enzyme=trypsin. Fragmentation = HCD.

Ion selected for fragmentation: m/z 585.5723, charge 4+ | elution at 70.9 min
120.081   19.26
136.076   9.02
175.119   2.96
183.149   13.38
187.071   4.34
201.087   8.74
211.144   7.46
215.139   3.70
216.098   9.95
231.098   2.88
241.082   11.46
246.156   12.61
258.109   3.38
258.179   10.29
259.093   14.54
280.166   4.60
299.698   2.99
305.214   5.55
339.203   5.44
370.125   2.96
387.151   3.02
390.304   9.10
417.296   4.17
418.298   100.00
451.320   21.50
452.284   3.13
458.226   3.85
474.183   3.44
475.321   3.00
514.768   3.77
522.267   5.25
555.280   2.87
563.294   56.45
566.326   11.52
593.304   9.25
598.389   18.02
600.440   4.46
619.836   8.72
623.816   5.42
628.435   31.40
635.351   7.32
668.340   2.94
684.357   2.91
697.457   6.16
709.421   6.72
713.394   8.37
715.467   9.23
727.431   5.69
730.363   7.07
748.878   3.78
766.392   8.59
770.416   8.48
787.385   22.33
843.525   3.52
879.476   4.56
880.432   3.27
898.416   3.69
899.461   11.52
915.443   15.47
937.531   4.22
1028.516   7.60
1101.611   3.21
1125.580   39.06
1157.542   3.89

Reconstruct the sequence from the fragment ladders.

Precursor (4+) at m/z 585.5723: neutral mass 2338.260 Da.

Series: y; read from: C-terminus; start: water plus a proton (19.018):
y1 175.119: +156.101 = R
y2 246.156: +71.037 = A
y4 522.267: +276.111 = maybe E + F; order not shown
y5 593.304: +71.037 = A
y6 730.363: +137.059 = H
y7 787.385: +57.022 = G
y8 915.443: +128.058 = Q
y10 1125.580: +210.137 = maybe L/I + P; order not shown
How far from the last y ion to MH+? 1213.69 = a gap (residues unknown)

b series | from N-terminus | start H+ (1.007):
b1 418.298: +417.291 = L/I with the terminal +304.21
b3 628.435: +210.137 = maybe L/I + P; order not shown
b4 715.467: +87.032 = S
b5 843.525: +128.058 = Q
b7 1101.611: +258.086 = a gap consistent with E + E

Between the cleavages of b 1101.611 and y 1125.580, by the precursor mass: 113.08 = L/I

Combined: [+304.2071]-L{210.137}SQ{258.086}L{210.137}QGHA{276.111}AR. These steps give only the mass of each gap. Each L may be isoleucine.

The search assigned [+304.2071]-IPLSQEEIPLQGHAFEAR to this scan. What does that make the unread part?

Gap 210.137 -> PL (210.137)
Gap 258.086 -> EE (258.085)
Gap 210.137 -> PL (210.137)
Gap 276.111 -> FE (276.111)
Whole peptide: calculated 2338.261 Da, measured 2338.260.

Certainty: firm
Peak identities:
175.12,y1
246.16,y2
522.27,y4
593.30,y5
730.36,y6
787.39,y7
915.44,y8
458.23,y8^2
514.77,y9^2
1125.58,y10
563.29,y10^2
619.84,y11^2
684.36,y12^2
748.88,y13^2
418.30,b1
628.44,b3
715.47,b4
843.53,b5
1101.61,b7
898.42,y8-NH3
697.46,b4-H2O
390.30,a1
600.44,a3
183.15,internal-PL-CO
201.09,internal-EA
211.14,internal-PL
216.10,internal-SQ
231.10,internal-EE-CO
241.08,internal-EE-H2O
258.11,internal-QE
259.09,internal-EE
339.20,internal-PLQ
387.15,internal-QEE
452.28,internal-IPLQ
474.18,internal-SQEE
555.28,internal-PLSQE
120.08,imm. F
305.21,whole tag